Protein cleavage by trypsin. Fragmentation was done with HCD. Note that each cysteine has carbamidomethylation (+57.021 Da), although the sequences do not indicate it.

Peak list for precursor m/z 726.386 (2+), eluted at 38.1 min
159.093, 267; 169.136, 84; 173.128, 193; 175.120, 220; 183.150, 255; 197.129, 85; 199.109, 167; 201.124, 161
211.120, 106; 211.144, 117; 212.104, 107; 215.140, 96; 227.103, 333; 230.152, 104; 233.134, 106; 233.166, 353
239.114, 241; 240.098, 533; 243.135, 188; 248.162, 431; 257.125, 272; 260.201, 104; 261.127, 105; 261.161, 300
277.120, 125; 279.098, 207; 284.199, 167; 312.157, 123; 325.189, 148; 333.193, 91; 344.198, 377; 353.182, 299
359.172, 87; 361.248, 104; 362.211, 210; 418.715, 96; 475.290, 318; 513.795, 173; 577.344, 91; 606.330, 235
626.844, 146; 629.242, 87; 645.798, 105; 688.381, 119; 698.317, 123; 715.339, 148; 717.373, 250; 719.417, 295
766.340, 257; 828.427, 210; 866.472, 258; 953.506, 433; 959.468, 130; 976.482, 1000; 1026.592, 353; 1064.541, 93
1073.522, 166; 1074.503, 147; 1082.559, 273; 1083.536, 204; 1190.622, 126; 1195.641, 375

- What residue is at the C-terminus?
  Lysine, symbol K.

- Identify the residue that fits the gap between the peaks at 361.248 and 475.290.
  That is a gap of 114.042, so it matches asparagine (N) (residue mass 114.043).

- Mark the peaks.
  248.162 [y2], 361.248 [y3], 475.290 [y4], 606.330 [y5], 719.417 [y6], 866.472 [y7], 953.506 [y8], 1082.559 [y9], 1195.641 [y10], 257.125 [b2], 230.152 [y2-H2O], 1064.541 [y9-H2O], 239.114 [b2-H2O], 240.098 [b2-NH3], 353.182 [b3-NH3], 715.339 [b6-H2O], 828.427 [b7-H2O], 959.468 [b8-H2O], 1073.522 [b9-H2O], 1074.503 [b9-NH3], 717.373 [precursor-H2O^2], 197.129 [int(IT-H2O)], 215.140 [int(IT)], 233.166 [int(FL-CO)], 243.135 [int(LE)], 261.161 [int(FL)]

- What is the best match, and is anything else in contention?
  QQLESFLMNITK - 99%

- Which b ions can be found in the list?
  b2.

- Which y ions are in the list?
  y2, y3, y4, y5, y6, y7, y8, y9 and y10.